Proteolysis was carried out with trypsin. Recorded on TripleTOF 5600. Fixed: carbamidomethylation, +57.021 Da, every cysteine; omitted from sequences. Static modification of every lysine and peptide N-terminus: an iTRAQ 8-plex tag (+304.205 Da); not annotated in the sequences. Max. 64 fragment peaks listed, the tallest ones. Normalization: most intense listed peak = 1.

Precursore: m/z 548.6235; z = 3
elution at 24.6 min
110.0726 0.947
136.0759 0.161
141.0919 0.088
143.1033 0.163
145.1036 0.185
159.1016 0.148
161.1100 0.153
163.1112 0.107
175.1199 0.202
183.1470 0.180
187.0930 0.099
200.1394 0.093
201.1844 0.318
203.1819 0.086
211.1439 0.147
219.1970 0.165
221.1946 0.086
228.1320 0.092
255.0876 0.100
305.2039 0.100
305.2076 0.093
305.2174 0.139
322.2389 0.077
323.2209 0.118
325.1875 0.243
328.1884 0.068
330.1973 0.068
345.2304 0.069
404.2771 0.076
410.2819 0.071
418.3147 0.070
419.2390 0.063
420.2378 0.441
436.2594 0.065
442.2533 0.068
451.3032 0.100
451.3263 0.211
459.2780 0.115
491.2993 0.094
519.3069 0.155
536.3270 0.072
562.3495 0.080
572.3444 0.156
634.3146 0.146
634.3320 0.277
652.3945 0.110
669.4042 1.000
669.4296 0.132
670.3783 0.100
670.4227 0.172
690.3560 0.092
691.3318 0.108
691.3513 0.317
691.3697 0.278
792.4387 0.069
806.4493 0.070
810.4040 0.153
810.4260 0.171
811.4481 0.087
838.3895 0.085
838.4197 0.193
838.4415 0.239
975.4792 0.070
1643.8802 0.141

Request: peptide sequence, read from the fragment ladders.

With a charge of 3+, the precursor at m/z 548.6235 amounts to 1642.849 Da as a neutral molecule.

y ladder as read from the C-terminus, with water plus a proton (19.018) as the base:
y1 175.1199: +156.1021 = R
y? 572.3444: +397.2245 = an open gap
y? 669.4042: +97.0598 = P
y? 806.4493: +137.0451 = H
What remains between the final y ion and the whole peptide (MH+)? 837.41 = an open gap

The b ladder begins at 1.007 (a proton) and is read from the N-terminus:
b1 420.2378: +419.2305 = D with the terminal +304.21
b2 519.3069: +99.0691 = V
b3 634.3320: +115.0251 = D
b4 691.3513: +57.0193 = G
b5 838.4197: +147.0684 = F
b6 975.4792: +137.0595 = H

So far the sequence reads DVDGFHP[397.2245]R, with masses in place of the unread parts.

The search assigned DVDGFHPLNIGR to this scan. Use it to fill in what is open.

- LNIG: calculated 397.233, observed 397.2245
Its calculated mass is 1642.873 Da, and the precursor gives 1642.849.

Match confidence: 0.99
Fragment annotation: 175.1199 -> y1 | 572.3444 -> y5 | 669.4042 -> y6 | 806.4493 -> y7 | 420.2378 -> b1 | 519.3069 -> b2 | 634.3320 -> b3 | 691.3513 -> b4 | 838.4197 -> b5 | 975.4792 -> b6 | 810.4260 -> a5 | 1643.8802 -> p | 325.1875 -> internal-PLN | 110.0726 -> immonium H